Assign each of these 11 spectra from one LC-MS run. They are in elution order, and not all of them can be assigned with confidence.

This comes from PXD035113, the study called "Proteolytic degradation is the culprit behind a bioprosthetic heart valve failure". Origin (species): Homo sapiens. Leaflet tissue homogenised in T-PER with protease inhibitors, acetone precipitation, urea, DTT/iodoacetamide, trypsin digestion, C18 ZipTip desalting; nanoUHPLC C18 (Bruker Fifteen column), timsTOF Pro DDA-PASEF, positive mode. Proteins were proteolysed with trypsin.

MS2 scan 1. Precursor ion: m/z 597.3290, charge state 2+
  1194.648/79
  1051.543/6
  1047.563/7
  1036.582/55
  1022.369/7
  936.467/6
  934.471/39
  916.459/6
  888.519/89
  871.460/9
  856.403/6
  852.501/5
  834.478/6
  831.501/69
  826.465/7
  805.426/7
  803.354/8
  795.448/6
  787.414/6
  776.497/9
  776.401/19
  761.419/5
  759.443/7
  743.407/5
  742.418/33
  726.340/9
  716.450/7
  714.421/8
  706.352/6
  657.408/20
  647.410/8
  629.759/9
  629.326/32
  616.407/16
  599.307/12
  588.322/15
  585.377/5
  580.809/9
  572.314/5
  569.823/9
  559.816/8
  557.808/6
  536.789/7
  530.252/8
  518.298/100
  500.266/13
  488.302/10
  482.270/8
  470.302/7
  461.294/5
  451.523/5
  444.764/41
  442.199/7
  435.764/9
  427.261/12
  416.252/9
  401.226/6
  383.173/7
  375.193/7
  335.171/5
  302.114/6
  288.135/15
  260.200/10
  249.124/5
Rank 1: unknown

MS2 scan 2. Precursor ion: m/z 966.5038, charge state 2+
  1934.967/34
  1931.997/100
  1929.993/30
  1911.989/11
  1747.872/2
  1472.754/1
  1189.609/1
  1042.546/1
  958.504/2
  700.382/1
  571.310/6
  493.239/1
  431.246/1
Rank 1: ALHHGLAVFQDEGAEPLK (about even)
Peak assignments: y16 1747.872, b7 700.382, b11 1189.609, p 1931.997

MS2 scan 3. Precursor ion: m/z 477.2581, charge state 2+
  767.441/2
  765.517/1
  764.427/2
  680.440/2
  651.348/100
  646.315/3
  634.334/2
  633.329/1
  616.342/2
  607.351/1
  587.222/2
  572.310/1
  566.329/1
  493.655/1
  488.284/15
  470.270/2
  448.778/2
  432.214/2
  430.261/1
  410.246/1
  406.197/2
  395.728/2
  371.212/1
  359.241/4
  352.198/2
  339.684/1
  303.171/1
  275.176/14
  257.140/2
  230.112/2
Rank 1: no confident match

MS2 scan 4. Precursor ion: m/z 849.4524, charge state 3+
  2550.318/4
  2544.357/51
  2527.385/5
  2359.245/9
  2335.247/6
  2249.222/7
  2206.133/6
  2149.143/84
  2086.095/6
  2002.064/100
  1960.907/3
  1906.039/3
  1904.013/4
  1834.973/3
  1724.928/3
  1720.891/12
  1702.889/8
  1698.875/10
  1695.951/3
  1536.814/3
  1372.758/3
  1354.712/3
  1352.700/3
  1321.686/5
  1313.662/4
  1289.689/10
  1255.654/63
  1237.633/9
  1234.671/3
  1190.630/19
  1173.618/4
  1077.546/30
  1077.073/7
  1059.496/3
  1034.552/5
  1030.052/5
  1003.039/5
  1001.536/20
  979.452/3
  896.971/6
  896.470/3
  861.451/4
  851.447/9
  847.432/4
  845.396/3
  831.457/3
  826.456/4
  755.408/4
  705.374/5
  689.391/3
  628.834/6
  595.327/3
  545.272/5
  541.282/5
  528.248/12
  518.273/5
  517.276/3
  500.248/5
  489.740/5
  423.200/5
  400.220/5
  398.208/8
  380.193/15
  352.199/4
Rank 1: (cam)-GPSVFPLAPSSKSTSGGTAALGC(cam)LVK (less likely)
Peak assignments: y6 689.391, y14 1321.686, y16 +SK 1536.814, y18 +PS 1720.891, y19++ +A 896.470, y21 +PL 2002.064, y21++ 1001.536, y22 +F 2149.143, y24 +SV 2335.247, b4 398.208, b5 +F 545.272, b7 +PL 755.408, b8 +A 826.456, y18-H2O 1702.889, b4-H2O 380.193, a5 517.276, int PSSK 400.220, y19++ M+1 896.971

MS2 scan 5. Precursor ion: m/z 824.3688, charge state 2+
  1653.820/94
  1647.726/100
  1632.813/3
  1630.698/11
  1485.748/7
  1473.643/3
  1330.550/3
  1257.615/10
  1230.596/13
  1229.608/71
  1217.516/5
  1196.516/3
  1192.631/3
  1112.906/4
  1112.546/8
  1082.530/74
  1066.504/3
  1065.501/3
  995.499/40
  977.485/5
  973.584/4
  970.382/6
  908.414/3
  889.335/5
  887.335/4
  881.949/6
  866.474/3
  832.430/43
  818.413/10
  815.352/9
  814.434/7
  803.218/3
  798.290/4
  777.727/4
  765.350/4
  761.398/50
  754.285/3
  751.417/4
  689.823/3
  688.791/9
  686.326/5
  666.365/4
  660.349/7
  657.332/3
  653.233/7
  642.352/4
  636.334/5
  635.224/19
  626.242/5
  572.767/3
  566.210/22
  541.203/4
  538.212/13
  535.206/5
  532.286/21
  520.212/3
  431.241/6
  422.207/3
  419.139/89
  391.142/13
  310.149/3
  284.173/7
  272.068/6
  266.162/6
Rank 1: C(cam)Q(-nh3)FFSYATQTFHK (more likely than not)
Peak assignments: y2 +HK 284.173, y3 +F 431.241, y4 +T 532.286, y5 +Q 660.349, y6 +T 761.398, y7 +A 832.430, y8 +Y 995.499, y9 +S 1082.530, y10 +F 1229.608, b2 +C(cam)Q(-nh3) 272.068, b3 +F 419.139, b4 +F 566.210, b5 +S 653.233, b7 +YA 887.335, b10 +TQT 1217.516, y2-H2O 266.162, y7-H2O 814.434, y8-H2O 977.485, y9-NH3 1065.501, b5-H2O 635.224, b6-H2O 798.290, b8-H2O 970.382, a3 391.142, a4 538.212, p-H2O++ 815.352, p 1647.726, y9-NH3 M+1 1066.504

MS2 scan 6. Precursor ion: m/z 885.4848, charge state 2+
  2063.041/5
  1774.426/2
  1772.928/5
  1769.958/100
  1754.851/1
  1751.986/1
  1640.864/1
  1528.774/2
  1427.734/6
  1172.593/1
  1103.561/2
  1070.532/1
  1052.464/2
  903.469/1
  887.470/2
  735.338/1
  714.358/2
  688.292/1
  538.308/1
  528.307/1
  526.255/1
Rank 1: KITPNLAEFAFSLYR (highly likely)
Peak assignments: y4 538.308, y7 +FAF 903.469, y9 +AE 1103.561, y12 +PNL 1427.734, y12++ 714.358, y13 +T 1528.774, p 1769.958

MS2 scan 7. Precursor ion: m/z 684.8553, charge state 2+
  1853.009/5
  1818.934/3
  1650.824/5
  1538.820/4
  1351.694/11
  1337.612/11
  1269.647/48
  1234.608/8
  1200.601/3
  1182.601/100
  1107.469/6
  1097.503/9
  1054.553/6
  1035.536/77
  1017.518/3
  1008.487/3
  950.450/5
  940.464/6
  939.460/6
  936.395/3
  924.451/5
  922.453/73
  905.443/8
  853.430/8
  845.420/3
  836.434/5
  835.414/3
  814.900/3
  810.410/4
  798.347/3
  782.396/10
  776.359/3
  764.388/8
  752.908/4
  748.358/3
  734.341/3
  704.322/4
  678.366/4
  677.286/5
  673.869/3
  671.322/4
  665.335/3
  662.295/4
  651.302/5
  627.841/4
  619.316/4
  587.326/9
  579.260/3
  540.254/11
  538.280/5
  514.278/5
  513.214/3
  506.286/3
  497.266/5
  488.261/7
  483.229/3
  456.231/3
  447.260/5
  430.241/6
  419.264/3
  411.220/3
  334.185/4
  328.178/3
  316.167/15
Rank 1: unassigned

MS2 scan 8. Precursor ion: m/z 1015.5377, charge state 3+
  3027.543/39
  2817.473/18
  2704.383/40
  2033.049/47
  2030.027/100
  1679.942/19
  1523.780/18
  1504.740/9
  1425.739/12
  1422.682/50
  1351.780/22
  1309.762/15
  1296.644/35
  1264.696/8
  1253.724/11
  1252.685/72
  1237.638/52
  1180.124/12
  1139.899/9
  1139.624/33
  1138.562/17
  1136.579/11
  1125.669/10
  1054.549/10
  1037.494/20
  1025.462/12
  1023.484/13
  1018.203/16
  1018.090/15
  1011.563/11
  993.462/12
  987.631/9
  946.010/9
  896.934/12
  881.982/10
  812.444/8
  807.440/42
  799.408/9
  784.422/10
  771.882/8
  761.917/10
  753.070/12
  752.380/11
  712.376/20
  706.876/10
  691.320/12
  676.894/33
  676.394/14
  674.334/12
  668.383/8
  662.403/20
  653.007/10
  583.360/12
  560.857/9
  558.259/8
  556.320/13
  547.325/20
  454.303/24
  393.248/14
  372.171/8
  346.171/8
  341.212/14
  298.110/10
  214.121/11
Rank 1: NIILEEGKEILVGDVGQTVDDPYAT(-h2o)FVK (highly likely)
Peak assignments: y3 +FVK 393.248, y5 +AT(-h2o) 547.325, y7 +PY 807.440, y9 +DD 1037.494, y10 +V 1136.579, y13 +GQT 1422.682, y17++ 896.934, y25 2704.383, y26 +I 2817.473, b3 +NII 341.212, b4 +L 454.303, b6 +EE 712.376, b10 1139.624, b12 +LV 1351.780, b12++ 676.394, b16 1679.942, y12-H2O++ 674.334, y14-NH3 1504.740, b7-NH3 752.380, b18-H2O++ 946.010

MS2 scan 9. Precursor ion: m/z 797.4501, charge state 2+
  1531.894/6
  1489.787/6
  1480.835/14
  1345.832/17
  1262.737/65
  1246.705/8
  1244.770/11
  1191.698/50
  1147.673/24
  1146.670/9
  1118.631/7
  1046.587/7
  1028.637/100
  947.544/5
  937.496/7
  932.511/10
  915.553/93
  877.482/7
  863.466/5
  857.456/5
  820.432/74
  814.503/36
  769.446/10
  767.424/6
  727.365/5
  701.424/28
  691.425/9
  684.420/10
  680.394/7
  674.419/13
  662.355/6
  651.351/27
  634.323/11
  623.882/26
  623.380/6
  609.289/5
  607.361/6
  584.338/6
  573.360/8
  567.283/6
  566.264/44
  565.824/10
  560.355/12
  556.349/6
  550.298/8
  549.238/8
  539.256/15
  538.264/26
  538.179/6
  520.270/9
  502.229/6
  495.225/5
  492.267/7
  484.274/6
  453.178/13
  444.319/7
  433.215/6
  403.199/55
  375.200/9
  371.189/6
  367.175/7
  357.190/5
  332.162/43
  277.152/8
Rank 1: LW(diox)AYLTIQELLAK (highly likely)
Peak assignments: y4 444.319, y5 +E 573.360, y6 +Q 701.424, y7 +I 814.503, y8 +T 915.553, y9 +L 1028.637, y10 +Y 1191.698, y11 +A 1262.737, b2 +LW(diox) 332.162, b3 +A 403.199, b4 +Y 566.264, a3 375.200, a4 538.264, int W(diox)AY 453.178, int IQEL 484.274

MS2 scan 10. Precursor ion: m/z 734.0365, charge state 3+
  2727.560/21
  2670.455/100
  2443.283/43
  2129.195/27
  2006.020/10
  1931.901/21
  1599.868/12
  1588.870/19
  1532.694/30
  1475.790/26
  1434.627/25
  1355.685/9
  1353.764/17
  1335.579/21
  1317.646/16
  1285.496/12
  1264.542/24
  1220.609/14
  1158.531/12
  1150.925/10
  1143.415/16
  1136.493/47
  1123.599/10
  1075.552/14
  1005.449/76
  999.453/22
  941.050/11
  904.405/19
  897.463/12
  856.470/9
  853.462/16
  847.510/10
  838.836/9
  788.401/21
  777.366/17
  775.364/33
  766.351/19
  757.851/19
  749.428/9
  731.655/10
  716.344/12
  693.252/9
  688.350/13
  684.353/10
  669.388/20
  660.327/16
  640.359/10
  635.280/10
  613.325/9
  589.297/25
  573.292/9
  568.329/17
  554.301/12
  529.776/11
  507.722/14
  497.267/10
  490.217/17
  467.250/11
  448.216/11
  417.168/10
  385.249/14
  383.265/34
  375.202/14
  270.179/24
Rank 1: (carb)-ILLQGTPVAQMTEDAVDAER (highly likely)
Peak assignments: y3 +AER 375.202, y4 +D 490.217, y5 +V 589.297, y6 +A 660.327, y7 +D 775.364, y8 +E 904.405, y9 +T 1005.449, y10 +M 1136.493, y11 +Q 1264.542, y12 +A 1335.579, y13 +V 1434.627, y14++ +P 766.351, b2 +(carb)-IL 270.179, b3 +L 383.265, b6 +QGT 669.388, y14-NH3++ 757.851, b7-NH3 749.428, b8-H2O 847.510

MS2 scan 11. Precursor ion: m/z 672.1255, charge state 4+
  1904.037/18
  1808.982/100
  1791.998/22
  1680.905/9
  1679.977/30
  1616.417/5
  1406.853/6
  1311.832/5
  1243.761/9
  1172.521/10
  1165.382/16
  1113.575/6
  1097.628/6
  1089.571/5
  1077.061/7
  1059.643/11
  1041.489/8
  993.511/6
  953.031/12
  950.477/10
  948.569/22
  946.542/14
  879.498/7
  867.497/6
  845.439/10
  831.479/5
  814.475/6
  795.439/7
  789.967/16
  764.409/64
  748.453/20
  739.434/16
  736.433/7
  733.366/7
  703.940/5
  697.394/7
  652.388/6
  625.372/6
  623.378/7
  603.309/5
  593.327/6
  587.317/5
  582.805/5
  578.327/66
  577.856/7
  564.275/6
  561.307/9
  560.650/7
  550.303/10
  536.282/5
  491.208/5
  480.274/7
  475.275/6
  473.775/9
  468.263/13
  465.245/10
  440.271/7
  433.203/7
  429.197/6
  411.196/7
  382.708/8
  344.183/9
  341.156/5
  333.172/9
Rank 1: PQAPALWIETTAYALLHLLLHEGK (highly likely)
Peak assignments: y3 +EGK 333.172, y8 946.542, y8++ 473.775, y9 +L 1059.643, y11 +AL 1243.761, y13++ +AY 739.434, y14++ +T 789.967, y15 +T 1679.977, y15+++ 560.650, y16 +E 1808.982, b5 465.245, b6 +L 578.327, b7 +W 764.409, y10-H2O++ 577.856, y15-H2O++ 831.479, y16-NH3 1791.998, y17-H2O 1904.037, y17-NH3++ 953.031, b6-NH3 561.307, b10-H2O 1089.571, int IET 344.183, int PALW 468.263